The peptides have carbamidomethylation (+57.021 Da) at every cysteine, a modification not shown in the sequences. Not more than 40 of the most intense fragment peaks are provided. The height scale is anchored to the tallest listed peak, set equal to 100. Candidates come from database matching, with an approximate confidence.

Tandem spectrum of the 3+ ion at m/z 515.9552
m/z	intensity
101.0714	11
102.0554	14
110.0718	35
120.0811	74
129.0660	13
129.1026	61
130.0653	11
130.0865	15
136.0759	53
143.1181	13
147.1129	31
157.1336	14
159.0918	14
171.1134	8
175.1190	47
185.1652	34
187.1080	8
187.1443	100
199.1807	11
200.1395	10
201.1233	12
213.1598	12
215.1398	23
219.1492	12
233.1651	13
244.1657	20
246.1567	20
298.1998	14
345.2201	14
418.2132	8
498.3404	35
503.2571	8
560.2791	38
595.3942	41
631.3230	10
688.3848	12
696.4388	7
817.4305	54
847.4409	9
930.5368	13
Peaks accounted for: {"175.1190": "y1 +R", "498.3404": "y4 +PLL", "595.3942": "y5 +P", "298.1998": "y5++", "696.4388": "y6 +T", "930.5368": "y8 +SF", "213.1598": "b2 +VI", "185.1652": "a2", "102.0554": "E immonium", "110.0718": "H immonium", "120.0811": "F immonium"}
Best match: VIEHHSFTPPLLR
Match confidence: 0.99
Mods: none | Molecular formula: C72H112N20O18 | Intensity explained: 34% | Cleavages seen: 6 of 12 | Protein: Lectin, putative (Tb11.02.1680, Q385Z7) | Residues: 70-82 | Residues whose order the peaks leave open: V1-I2, E3-H5, S6-F7, P10-L12

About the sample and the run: Taxonomy: Trypanosoma brucei. Sample conditions: material: cells; time: bloodstream form. Protein digestion was performed with trypsin. The mass spectrometer used for acquisition was Q Exactive. The software merged each recognised isotope cluster into one peak at charge 1.